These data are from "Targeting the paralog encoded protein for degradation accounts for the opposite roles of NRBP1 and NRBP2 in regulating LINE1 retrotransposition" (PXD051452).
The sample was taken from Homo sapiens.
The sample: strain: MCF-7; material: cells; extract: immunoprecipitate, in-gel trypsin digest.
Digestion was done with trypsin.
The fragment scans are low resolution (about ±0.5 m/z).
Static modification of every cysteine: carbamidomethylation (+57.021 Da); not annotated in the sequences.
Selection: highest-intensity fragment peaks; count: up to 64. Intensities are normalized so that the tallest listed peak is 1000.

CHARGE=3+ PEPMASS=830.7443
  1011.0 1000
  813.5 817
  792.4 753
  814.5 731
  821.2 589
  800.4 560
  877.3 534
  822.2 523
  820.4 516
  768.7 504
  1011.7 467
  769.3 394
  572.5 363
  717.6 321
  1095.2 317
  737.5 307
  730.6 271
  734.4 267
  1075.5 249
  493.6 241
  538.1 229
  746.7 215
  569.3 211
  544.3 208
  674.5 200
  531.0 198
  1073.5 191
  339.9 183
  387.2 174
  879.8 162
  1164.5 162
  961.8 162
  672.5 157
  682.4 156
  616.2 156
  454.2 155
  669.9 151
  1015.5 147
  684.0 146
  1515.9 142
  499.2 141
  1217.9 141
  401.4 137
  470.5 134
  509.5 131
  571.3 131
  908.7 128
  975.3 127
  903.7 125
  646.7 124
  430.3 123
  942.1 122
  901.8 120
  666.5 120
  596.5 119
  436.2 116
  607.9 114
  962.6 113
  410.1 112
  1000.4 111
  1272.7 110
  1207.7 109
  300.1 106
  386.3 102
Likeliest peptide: VVGTTGGIETGSITEM(ox)FGEFRTGK (confidence 90%)
Mods: oxidation on M16
Elemental formula: C107H172N28O38S
Matched intensity: 11%
Protein: Isoform 4 of DNA repair protein RAD51 homolog 1 (RAD51, Q06609-4)
Residues: 111-134
Species: Homo sapiens
Precursor neutral mass: 2489.211 Da
Order taken from the database: V1-G7, E9-T14, E15-G18, R21-K24
Matched peaks: 737.5 [y6]; 1217.9 [y10]; 903.7 [y16++]; 572.5 [b7]; 877.3 [b18++]; 942.1 [b19++]; 1015.5 [b20++]